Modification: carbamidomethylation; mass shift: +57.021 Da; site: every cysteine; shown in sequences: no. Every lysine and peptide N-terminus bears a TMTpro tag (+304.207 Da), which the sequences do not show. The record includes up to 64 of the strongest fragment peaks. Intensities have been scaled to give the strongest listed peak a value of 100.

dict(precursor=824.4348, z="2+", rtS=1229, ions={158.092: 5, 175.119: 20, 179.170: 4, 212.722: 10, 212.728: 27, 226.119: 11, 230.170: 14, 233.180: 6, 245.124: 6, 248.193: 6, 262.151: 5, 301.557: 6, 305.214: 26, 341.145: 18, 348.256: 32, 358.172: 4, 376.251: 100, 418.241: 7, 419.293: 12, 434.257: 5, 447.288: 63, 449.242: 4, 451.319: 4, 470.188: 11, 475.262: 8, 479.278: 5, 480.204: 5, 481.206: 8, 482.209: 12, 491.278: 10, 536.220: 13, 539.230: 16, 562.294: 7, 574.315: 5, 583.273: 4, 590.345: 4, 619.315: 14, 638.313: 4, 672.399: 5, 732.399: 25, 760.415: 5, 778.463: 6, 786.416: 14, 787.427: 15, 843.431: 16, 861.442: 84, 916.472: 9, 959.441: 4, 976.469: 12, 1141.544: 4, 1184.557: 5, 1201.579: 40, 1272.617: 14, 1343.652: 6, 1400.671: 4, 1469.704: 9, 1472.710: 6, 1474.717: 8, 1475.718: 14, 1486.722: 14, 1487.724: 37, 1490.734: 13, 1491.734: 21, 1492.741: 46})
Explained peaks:
y1-NH3: 158.092
y1: 175.119
int. PQ: 226.119
y2-NH3: 245.124
y2: 262.151
cleaved tag: 305.214
int. PQD: 341.145
a1: 348.256
b1: 376.251
y4: 418.241
a2: 419.293
b2: 447.288
int. PQDE: 470.188
y5: 475.262
y6: 562.294
int. PQDEL: 583.273
y7: 619.315
b4: 672.399
y8: 732.399
b5: 787.427
y9-H2O: 843.431
y9: 861.442
b6: 916.472
y10-NH3: 959.441
y10: 976.469
y12-NH3: 1184.557
y12: 1201.579
y13: 1272.617
Best match: AAPQDELGSGGVSR
Estimated confidence: 99%
Runners-up: -
Mods: only the fixed ones
Formula: C62[13C]7H115N19[15N]2O25
Bonds covered: 11 of 13
From protein: Calcium/calmodulin-dependent protein kinase kinase 2 (Camkk2, O88831)
Protein positions: 14-27
Organism: Rattus norvegicus
Observed mass: 1646.855 Da
Residues whose order the peaks leave open: P3-Q4, G11-V12

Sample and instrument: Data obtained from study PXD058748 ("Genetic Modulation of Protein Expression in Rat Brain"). Sample origin: Rattus norvegicus. The sample: material: whole brain. The digest was prepared with trypsin. MS2 spectra: HCD, acquired on Orbitrap Fusion.